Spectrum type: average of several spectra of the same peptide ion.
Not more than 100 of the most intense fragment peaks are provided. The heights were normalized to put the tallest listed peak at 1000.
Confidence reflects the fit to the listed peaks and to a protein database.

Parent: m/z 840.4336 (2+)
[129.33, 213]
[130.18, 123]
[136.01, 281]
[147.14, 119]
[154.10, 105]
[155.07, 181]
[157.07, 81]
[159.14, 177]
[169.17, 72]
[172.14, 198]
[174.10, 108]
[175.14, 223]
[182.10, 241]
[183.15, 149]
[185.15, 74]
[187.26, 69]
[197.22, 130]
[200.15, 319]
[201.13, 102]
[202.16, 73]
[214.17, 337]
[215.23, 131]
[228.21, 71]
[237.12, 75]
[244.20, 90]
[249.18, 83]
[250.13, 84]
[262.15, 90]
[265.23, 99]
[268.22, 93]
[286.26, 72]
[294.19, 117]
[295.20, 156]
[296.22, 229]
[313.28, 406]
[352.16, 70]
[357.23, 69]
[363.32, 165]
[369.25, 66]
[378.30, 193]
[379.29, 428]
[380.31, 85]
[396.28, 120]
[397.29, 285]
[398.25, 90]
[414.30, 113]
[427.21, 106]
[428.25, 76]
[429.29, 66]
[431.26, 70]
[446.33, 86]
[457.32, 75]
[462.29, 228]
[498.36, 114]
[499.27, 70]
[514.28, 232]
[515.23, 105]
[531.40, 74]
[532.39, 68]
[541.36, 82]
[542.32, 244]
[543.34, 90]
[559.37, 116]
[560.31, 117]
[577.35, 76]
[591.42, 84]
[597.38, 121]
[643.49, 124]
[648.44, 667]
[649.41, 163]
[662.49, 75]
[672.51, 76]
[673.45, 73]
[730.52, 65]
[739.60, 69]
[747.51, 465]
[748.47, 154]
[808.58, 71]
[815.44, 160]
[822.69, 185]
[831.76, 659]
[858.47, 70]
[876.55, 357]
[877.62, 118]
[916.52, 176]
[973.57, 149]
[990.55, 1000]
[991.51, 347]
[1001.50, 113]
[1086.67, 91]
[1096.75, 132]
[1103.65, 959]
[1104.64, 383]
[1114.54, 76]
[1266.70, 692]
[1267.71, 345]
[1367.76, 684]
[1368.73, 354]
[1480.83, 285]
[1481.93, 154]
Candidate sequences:
1) QALTYLNEVGEVTSR, secure, 99%
Mods: none; Theoretical neutral mass: 1678.8526 Da; Bond coverage: 13 of 14; Order not shown by the fragments: Q1-A2
Labelled peaks:
imm(Y) 136.01
a2 172.14
y1 175.14
b2-H2O 182.10
b2 200.15
y2-H2O 244.20
y2 262.15
b3-H2O 295.20
b3-NH3 296.22
b3 313.28
y3 363.32
b4-H2O 396.28
b4-NH3 397.29
b4-NH3 13C 398.25
b4 414.30
y4 462.29
b5-H2O 559.37
b5-NH3 560.31
b5 577.35
y5 591.42
y6 648.44
y6 13C 649.41
a6 662.49
b6-H2O 672.51
y7-NH3 730.52
y7 747.51
y7 13C 748.47
precursor-H2O^2+ 831.76
y8-H2O 858.47
y8 876.55
y8 13C 877.62
b8-NH3 916.52
y9-NH3 973.57
y9 990.55
y9 13C 991.51
y10 1103.65
y10 13C 1104.64
y11 1266.70
y11 13C 1267.71
y12 1367.76
y12 13C 1368.73
y13 1480.83
y13 13C 1481.93

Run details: This sample is of Zea mays origin. The spectra were recorded with HCD fragmentation. MS2 resolution: low (0.5 m/z tolerance).